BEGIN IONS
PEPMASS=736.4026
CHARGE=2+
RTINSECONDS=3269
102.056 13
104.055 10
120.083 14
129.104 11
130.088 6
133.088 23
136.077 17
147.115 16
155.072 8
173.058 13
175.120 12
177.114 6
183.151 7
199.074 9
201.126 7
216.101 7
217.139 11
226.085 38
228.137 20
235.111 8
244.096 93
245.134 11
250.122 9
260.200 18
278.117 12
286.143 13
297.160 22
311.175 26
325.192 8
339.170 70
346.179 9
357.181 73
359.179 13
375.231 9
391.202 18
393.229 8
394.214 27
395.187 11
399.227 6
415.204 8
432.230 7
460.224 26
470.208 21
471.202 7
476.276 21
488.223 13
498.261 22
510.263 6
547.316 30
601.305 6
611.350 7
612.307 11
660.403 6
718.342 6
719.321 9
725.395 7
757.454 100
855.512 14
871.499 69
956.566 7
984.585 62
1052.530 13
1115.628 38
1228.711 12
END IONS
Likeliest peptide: ENLMLNPIATDIK - 0.99
Modifications: none
Chemical formula: C64H110N16O21S
Monoisotopic mass: 1470.7752 Da
Mass error: +10.5 ppm
Bonds covered: 11 of 12
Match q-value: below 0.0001
Organism: Leuconostoc gasicomitatum
Neutral mass: 1470.791 Da
Residues the ladder does not order: E1-N2
Ions assigned:
mz,ion
102.056,a1
104.055,imm. M
129.104,y1-18
130.088,y1-17
147.115,y1
216.101,a2
217.139,LM-28 internal
226.085,b2-18
228.137,NL internal
244.096,b2
245.134,LM internal
260.200,y2
325.192,LNP internal
339.170,b3-18
357.181,b3
359.179,NLM internal
375.231,y3
470.208,b4-18
476.276,y4
488.223,b4
498.261,PIATD internal
547.316,y5
601.305,b5
611.350,PIATDI internal
660.403,y6
757.454,y7
871.499,y8
984.585,y9
1115.628,y10
1228.711,y11

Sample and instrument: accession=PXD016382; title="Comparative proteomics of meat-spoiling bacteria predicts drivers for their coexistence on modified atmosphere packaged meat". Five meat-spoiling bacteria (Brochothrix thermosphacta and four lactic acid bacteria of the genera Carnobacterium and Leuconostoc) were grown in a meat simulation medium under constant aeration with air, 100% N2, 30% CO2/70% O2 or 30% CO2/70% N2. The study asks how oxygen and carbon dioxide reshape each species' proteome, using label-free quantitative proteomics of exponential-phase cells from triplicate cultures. The sample: material: bacterial cells; medium: meat simulation medium; time: exponential growth phase. Protein digestion was performed with trypsin. Fragmentation by HCD; spectra measured on Q Exactive HF-X.